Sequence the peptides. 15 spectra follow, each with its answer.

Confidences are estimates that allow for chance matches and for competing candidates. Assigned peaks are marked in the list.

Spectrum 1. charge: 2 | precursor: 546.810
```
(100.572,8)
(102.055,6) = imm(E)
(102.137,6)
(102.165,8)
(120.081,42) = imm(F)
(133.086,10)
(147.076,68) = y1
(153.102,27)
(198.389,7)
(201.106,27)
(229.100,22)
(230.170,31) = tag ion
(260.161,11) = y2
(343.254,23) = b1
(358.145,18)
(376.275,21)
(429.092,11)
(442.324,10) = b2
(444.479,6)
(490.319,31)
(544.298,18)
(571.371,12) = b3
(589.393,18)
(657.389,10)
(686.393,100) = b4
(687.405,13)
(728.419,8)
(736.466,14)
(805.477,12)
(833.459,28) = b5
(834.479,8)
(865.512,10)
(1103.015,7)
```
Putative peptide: (+229.16)-LVEDFLQ
Match confidence: confident
Calculated mass: 1091.6066 Da
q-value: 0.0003
Precursor neutral mass: 1091.605 Da
Residues the ladder does not order: none

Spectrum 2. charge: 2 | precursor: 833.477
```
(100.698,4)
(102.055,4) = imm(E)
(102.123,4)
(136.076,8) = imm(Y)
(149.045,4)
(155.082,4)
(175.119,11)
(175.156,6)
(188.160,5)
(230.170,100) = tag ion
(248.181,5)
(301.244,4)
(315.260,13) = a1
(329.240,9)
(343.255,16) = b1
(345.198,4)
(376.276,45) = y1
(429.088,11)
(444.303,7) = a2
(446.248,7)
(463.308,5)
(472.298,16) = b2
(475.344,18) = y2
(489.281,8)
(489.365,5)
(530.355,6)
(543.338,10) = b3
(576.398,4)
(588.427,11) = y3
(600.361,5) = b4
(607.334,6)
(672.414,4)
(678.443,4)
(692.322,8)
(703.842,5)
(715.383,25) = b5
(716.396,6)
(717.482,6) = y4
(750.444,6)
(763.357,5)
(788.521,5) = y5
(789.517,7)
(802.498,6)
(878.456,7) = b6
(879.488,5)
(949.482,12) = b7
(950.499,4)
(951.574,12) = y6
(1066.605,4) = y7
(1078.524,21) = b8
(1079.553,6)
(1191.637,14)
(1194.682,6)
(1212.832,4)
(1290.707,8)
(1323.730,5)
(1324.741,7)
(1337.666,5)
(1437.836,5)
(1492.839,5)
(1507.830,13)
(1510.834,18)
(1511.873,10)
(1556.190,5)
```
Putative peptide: (+229.16)-LEAGDYAELVK(+229.16)
Match confidence: confident
Calculated mass: 1664.9391 Da
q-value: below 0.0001
Precursor neutral mass: 1664.939 Da
Residues the ladder does not order: none

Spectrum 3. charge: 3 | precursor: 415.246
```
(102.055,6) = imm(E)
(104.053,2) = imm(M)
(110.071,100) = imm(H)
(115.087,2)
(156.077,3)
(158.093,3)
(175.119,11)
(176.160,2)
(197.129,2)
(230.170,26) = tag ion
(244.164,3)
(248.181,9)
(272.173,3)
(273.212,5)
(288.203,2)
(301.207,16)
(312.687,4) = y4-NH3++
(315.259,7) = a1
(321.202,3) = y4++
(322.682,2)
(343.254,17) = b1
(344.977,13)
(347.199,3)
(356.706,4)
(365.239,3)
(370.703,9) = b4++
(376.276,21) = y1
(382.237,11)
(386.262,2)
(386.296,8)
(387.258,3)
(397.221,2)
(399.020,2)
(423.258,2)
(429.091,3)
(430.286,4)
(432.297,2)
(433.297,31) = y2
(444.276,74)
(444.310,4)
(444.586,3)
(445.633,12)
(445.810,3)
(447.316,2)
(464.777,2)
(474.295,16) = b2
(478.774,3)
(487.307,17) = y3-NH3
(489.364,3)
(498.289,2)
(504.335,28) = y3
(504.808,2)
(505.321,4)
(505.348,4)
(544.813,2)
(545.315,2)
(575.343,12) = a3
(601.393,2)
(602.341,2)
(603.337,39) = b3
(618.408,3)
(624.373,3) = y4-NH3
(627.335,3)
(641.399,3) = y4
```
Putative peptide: (+229.16)-IMEHAGK(+229.16)
Match confidence: confident
Calculated mass: 1242.7160 Da
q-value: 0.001
Precursor neutral mass: 1242.716 Da
Residues the ladder does not order: none

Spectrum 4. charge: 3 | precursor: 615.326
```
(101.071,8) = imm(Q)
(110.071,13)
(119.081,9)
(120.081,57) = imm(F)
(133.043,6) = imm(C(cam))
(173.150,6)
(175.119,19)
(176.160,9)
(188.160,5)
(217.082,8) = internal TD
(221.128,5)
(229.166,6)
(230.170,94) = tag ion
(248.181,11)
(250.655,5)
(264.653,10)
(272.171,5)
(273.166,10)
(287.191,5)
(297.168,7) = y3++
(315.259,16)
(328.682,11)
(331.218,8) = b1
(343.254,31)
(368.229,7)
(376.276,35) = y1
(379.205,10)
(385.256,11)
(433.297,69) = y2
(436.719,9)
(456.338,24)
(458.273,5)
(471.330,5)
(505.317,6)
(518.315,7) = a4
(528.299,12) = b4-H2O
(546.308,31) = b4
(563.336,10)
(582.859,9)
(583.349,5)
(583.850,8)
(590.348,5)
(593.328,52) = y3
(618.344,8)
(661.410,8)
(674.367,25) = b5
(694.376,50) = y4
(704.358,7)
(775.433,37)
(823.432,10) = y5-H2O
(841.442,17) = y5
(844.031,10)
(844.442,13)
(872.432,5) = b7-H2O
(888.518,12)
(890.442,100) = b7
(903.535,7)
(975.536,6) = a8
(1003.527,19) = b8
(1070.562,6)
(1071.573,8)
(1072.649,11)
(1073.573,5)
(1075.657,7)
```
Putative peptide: (+229.16)-TGGTQTDLFTC(+57.02)GK(+229.16)
Match confidence: confident
Calculated mass: 1842.9551 Da
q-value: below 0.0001
Precursor neutral mass: 1842.956 Da
Residues the ladder does not order: G2-T4, T6-D7

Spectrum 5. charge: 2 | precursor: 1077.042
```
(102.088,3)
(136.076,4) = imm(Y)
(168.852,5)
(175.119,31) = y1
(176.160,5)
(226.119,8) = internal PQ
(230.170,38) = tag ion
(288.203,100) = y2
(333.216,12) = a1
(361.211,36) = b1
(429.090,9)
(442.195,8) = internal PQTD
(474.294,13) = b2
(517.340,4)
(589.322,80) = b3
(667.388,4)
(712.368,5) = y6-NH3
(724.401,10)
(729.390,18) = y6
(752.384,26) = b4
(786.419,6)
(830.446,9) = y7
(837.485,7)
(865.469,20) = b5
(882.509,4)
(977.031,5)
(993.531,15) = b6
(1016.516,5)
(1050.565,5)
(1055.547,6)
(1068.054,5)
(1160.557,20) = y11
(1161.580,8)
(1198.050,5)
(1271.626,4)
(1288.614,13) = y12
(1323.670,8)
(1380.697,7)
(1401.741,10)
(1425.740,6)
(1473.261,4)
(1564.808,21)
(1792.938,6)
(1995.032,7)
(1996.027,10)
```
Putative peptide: (+229.16)-MLDYLQGSGETPQTDIR
Match confidence: confident
Calculated mass: 2152.0673 Da
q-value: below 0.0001
Precursor neutral mass: 2152.069 Da
Residues the ladder does not order: G7-E10, P12-D15

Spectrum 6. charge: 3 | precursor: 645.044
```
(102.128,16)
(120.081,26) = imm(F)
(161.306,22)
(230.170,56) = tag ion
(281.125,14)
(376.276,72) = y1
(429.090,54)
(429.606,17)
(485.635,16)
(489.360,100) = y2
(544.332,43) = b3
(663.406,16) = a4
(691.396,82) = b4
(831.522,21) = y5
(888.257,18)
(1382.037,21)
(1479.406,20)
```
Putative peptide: (+229.16)-LNSFPNSIENVLK(+229.16)
Match confidence: fairly confident
Calculated mass: 1932.1086 Da
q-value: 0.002
Precursor neutral mass: 1932.110 Da
Residues the ladder does not order: L1-S3, P5-I8, E9-V11

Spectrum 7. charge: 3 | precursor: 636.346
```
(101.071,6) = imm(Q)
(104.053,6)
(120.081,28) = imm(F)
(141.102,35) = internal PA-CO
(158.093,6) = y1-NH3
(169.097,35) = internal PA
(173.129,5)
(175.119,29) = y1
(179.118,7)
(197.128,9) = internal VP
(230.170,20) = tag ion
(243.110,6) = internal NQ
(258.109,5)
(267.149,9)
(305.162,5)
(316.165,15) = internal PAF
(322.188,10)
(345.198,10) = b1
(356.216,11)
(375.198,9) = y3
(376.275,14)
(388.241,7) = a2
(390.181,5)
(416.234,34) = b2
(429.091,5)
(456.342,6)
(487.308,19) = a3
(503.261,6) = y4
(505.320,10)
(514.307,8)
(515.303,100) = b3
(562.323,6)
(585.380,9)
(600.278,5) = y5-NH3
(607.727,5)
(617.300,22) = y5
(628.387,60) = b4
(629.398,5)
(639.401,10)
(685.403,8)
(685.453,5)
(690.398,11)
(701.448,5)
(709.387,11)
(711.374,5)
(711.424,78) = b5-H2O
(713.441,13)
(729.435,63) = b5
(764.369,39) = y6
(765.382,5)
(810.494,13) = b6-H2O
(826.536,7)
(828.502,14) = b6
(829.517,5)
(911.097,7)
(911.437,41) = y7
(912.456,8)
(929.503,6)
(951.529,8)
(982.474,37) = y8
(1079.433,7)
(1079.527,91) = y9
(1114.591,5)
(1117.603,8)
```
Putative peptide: (+229.16)-DAVITVPAFFNQAER
Match confidence: confident
Calculated mass: 1906.0152 Da
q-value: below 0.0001
Precursor neutral mass: 1906.016 Da
Residues the ladder does not order: A13-E14

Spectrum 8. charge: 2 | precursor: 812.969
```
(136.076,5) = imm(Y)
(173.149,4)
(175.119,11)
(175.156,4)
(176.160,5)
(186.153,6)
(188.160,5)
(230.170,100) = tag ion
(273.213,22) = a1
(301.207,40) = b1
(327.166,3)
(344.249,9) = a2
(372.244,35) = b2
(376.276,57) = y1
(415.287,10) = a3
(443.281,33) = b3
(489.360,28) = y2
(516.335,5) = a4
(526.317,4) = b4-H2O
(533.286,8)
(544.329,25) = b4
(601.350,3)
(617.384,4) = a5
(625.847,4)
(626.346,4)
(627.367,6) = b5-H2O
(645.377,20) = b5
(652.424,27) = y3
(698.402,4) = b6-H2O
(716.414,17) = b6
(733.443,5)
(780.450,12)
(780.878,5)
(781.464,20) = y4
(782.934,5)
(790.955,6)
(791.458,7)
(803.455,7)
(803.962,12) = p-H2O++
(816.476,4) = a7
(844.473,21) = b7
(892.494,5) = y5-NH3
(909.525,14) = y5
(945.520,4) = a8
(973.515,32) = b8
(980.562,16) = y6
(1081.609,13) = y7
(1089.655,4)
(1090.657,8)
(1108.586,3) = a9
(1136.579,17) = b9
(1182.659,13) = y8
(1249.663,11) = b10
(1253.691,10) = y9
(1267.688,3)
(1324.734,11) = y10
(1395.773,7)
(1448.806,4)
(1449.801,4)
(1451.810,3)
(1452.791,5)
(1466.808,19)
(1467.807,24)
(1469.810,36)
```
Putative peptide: (+229.16)-AAATTAQEYLK(+229.16)
Match confidence: confident
Calculated mass: 1623.9238 Da
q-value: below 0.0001
Precursor neutral mass: 1623.923 Da
Residues the ladder does not order: none

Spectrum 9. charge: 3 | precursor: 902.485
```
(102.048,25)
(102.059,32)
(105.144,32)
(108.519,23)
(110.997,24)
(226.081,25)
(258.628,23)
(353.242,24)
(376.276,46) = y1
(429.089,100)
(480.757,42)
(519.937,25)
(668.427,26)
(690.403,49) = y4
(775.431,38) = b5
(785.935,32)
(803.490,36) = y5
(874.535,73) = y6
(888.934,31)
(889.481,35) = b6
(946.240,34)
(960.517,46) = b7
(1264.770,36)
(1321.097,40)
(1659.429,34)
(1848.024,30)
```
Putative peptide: (+229.16)-DVISMNASELSEVQVALNEAK(+229.16)
Match confidence: fairly confident
Calculated mass: 2704.4359 Da
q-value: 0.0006
Precursor neutral mass: 2704.433 Da
Residues the ladder does not order: D1-M5, S8-V15, N18-A20

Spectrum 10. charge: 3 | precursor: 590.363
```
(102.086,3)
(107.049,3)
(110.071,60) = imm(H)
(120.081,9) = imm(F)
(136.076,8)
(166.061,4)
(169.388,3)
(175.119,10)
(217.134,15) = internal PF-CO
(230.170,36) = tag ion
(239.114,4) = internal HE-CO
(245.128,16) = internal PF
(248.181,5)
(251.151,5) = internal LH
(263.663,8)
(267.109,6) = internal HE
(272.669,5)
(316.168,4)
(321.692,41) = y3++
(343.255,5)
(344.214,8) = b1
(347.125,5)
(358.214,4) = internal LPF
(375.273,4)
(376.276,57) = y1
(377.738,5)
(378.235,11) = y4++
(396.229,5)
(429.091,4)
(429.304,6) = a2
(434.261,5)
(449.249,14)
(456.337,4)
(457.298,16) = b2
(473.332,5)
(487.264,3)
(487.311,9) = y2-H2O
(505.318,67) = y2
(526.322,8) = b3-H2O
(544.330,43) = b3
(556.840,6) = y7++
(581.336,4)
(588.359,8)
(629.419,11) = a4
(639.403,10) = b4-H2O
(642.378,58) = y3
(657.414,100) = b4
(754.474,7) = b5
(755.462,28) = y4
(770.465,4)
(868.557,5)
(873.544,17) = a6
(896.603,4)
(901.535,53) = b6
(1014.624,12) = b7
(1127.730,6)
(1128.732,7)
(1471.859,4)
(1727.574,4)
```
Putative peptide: (+229.16)-NLSLPFILHEK(+229.16)
Match confidence: confident
Calculated mass: 1768.0653 Da
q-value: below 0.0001
Precursor neutral mass: 1768.067 Da
Residues the ladder does not order: none

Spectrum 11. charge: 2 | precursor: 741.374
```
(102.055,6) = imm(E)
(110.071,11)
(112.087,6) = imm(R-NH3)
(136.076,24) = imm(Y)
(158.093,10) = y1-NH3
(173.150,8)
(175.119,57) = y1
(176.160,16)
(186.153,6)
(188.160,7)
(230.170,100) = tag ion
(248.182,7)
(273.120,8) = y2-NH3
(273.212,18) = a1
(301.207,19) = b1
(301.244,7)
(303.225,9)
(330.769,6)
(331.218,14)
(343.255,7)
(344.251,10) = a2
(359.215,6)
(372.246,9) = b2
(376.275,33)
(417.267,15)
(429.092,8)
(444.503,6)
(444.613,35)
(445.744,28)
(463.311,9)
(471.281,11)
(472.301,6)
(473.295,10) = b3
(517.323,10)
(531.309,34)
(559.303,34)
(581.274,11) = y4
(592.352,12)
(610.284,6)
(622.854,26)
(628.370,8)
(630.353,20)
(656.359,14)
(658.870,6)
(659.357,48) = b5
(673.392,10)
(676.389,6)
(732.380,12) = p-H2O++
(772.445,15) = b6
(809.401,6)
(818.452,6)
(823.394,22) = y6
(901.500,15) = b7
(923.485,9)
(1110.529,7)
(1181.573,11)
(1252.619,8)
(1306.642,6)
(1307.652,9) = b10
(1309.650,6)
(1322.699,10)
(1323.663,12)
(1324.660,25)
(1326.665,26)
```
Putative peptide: (+229.16)-AATADLEQYDR
Match confidence: confident
Calculated mass: 1480.7361 Da
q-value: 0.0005
Precursor neutral mass: 1480.733 Da
Residues the ladder does not order: A4-D5, Q8-D10

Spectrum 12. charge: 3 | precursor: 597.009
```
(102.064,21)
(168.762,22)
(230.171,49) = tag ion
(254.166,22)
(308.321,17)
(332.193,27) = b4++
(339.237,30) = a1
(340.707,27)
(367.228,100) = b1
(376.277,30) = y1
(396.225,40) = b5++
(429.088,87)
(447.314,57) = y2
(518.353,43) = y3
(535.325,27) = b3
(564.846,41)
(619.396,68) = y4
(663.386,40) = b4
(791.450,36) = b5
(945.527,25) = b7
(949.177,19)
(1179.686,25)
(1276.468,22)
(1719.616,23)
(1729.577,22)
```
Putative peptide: (+229.16)-HPAQQPGPQTAAK(+229.16)
Match confidence: confident
Calculated mass: 1788.0048 Da
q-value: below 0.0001
Precursor neutral mass: 1788.005 Da
Residues the ladder does not order: P2-A3, P6-G7, P8-Q9

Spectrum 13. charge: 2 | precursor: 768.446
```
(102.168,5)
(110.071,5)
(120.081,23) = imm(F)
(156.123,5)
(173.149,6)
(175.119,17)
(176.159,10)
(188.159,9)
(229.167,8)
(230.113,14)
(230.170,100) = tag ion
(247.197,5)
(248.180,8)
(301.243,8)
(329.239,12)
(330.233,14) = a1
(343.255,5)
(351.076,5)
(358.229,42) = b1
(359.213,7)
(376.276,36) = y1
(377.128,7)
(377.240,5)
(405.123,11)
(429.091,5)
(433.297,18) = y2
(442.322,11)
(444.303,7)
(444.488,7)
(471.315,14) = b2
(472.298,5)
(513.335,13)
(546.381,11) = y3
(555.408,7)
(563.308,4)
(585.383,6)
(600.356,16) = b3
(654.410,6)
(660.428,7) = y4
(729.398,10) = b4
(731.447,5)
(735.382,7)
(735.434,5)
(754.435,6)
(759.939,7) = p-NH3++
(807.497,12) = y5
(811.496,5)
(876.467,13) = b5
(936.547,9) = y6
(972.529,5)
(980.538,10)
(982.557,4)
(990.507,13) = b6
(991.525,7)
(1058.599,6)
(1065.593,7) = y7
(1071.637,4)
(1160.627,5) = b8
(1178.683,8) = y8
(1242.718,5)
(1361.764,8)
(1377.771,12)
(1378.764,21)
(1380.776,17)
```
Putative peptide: (+229.16)-QIEEFNLGK(+229.16)
Match confidence: confident
Calculated mass: 1534.8761 Da
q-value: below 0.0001
Precursor neutral mass: 1534.877 Da
Residues the ladder does not order: none

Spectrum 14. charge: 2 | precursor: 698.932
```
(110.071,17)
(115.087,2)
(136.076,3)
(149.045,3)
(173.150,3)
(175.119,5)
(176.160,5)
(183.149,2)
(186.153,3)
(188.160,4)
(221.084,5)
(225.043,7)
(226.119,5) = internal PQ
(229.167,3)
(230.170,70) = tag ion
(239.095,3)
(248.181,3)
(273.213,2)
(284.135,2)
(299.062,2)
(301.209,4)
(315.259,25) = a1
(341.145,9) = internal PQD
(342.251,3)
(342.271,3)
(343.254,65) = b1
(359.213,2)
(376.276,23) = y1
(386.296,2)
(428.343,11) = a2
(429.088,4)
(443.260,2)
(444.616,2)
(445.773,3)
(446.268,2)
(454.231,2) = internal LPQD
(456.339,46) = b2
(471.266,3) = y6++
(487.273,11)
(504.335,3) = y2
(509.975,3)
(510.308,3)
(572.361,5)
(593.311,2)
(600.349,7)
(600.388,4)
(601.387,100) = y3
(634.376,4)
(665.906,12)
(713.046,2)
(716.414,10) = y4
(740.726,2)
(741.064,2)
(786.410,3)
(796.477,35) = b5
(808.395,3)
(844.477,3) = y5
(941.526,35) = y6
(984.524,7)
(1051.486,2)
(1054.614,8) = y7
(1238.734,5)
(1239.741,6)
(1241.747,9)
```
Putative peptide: (+229.16)-LLPQDPQK(+229.16)
Match confidence: confident
Calculated mass: 1395.8491 Da
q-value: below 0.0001
Precursor neutral mass: 1395.849 Da
Residues the ladder does not order: none

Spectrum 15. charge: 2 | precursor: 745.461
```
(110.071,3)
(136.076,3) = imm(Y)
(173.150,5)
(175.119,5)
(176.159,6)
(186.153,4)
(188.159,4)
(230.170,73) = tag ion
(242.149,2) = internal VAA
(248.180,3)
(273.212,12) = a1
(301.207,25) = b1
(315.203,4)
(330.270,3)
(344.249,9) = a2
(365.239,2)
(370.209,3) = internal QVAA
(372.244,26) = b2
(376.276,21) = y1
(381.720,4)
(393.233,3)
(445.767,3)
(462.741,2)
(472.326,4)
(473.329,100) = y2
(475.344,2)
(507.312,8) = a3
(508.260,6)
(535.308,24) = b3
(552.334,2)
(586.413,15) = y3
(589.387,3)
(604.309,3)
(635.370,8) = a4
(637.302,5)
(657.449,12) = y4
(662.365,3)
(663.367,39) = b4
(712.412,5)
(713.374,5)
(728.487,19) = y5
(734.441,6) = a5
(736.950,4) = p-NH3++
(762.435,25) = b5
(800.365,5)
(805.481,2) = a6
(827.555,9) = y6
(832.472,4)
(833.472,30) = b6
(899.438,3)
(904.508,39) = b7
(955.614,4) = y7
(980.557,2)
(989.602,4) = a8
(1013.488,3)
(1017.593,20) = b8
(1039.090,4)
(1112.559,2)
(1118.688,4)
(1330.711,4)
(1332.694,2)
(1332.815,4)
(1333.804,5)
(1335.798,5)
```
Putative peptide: (+229.16)-AAYQVAALPK(+229.16)
Match confidence: confident
Calculated mass: 1488.9070 Da
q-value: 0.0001
Precursor neutral mass: 1488.907 Da
Residues the ladder does not order: none

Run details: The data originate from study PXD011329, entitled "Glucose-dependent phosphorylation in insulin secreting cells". Taxonomy: Rattus norvegicus. The study asks how glucose stimulation changes protein phosphorylation and kinase activity over time in insulin-secreting rat beta-cells. INS-1E cells were exposed to high glucose (16.7 mM) or kept at low glucose (2.5 mM) for 5, 30 and 60 min. Samples were TMT10plex-multiplexed, so each run holds several conditions, and both phospho-enriched and non-enriched fractions were analysed. Digest: trypsin. The mass spectrometer used for acquisition was LTQ Orbitrap Elite.